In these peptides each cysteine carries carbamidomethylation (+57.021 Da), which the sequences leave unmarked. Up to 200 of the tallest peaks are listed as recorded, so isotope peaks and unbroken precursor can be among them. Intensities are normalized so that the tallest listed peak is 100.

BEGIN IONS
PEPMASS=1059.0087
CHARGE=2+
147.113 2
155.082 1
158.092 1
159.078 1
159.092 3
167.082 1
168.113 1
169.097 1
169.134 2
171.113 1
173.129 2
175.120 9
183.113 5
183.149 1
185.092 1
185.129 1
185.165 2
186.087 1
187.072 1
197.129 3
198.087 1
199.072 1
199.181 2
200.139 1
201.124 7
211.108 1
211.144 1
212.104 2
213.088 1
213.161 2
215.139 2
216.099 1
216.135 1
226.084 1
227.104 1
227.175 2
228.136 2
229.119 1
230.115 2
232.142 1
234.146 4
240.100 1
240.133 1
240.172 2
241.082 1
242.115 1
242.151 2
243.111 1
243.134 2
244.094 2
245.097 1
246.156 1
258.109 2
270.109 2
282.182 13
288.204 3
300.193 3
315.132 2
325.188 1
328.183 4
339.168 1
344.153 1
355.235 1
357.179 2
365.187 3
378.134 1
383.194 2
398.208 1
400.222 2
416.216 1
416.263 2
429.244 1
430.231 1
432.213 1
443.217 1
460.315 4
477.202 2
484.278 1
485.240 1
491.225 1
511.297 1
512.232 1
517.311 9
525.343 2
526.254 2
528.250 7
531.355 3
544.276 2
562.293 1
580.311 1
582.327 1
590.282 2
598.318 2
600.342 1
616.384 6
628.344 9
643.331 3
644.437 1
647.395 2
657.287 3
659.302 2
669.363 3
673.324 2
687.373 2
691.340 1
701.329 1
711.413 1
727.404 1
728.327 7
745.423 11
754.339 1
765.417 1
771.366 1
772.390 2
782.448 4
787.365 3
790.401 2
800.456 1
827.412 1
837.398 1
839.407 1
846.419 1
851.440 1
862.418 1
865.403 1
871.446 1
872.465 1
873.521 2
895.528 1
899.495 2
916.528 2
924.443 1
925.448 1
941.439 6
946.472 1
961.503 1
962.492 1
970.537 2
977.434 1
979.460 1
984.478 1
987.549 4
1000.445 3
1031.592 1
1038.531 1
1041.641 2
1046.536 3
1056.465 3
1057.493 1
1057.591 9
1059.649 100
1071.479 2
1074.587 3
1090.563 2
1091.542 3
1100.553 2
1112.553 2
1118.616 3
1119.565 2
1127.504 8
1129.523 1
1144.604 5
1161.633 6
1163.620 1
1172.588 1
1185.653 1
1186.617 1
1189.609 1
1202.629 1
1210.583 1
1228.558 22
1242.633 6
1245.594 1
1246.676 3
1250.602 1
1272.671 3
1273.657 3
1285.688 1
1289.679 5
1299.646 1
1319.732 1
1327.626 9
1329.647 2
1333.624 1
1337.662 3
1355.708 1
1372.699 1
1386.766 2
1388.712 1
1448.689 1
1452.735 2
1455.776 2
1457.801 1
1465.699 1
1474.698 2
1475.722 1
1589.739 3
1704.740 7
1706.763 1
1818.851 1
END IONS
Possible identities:
  VTVIDDFVTADNVAEYMSK [high, 99%]
Modified residues: none; Intensity explained: 23%; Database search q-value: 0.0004; Order not shown by the fragments: V1-T2, N12-V13
Fragment annotation: 1228.56 [y11]; 282.18 [b3-H2O]; 1327.63 [y12]; 1127.50 [y10]; 201.12 [b2]; 1704.74 [y15]; 728.33 [y6]; 528.25 [y4]; 941.44 [y8]; 183.11 [b2-H2O]; 234.15 [y2]; 657.29 [y5]; 1056.47 [y9]; 300.19 [b3]; 1589.74 [y14]; 643.33 [b6]; 365.19 [y3]; 1474.70 [y13]; 173.13 [a2]; 147.11 [y1]; 772.39 [b7-H2O]; 477.20 [int DDFV]; 790.40 [b7]; 871.45 [b8-H2O]; 443.22 [int VIDD]; 216.14 [y2-H2O]

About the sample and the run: Taxonomy: Enterobacter cloacae. Sample conditions: strain: ATCC 23355; material: cell lysate; extract: streptavidin enrichment of click-labelled proteins. Enzyme used for proteolysis: trypsin. Note that the instrument was Q Exactive Plus. Note that fragments of known charge are reported as if singly charged.